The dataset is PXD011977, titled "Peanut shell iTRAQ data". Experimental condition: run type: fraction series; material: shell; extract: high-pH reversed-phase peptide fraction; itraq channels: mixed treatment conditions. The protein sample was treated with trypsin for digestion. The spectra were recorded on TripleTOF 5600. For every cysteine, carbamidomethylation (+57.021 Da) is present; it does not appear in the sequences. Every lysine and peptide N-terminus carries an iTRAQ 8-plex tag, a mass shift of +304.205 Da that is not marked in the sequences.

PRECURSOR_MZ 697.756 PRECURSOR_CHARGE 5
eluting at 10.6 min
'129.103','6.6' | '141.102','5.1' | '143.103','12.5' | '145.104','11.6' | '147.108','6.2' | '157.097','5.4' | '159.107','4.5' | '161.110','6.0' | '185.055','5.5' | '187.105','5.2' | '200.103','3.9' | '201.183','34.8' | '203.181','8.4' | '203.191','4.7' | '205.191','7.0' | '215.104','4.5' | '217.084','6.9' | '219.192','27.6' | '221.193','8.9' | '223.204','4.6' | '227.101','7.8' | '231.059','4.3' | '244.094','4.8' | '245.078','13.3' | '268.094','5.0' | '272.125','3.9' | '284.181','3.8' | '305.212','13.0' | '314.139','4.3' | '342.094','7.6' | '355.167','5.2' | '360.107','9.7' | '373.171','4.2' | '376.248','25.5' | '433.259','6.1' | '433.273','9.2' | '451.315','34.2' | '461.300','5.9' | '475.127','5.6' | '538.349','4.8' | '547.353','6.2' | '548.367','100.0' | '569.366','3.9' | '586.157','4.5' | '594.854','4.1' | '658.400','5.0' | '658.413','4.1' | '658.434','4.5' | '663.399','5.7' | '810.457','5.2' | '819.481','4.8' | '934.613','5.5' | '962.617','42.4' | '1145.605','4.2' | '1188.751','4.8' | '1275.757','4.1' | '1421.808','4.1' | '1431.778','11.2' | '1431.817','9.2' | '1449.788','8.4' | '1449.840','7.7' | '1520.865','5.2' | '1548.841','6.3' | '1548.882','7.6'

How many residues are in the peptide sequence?
Length: 25 residues.

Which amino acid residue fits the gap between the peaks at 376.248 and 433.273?
The step is 57.025; glycine (G) has residue mass 57.021 and matches it.

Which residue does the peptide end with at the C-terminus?
K = lysine.

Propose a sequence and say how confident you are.
AGPKPESSSVAQDDEDVDETGVDPK 99%

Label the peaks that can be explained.
  129.10 internal-GV-CO
  157.10 internal-GV
  187.11 internal-SV
  200.10 internal-AQ
  227.10 internal-PE
  231.06 internal-DD
  245.08 internal-DE
  272.13 internal-GVD
  305.21 intact tag
  373.17 internal-TGVD
  376.25 b1
  433.27 b2
  451.32 y1
  475.13 internal-DDED
  548.37 y2
  594.85 b6²⁺
  663.40 y3
  810.46 b11²⁺
  819.48 y5
  962.62 b4
  1275.76 b7
  1421.81 a9
  1431.82 b9-H2O
  1449.84 b9
  1548.88 b10

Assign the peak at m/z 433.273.
You are looking at b2 at m/z 433.273, which corresponds to the first 2 residues (AG), charge 1+.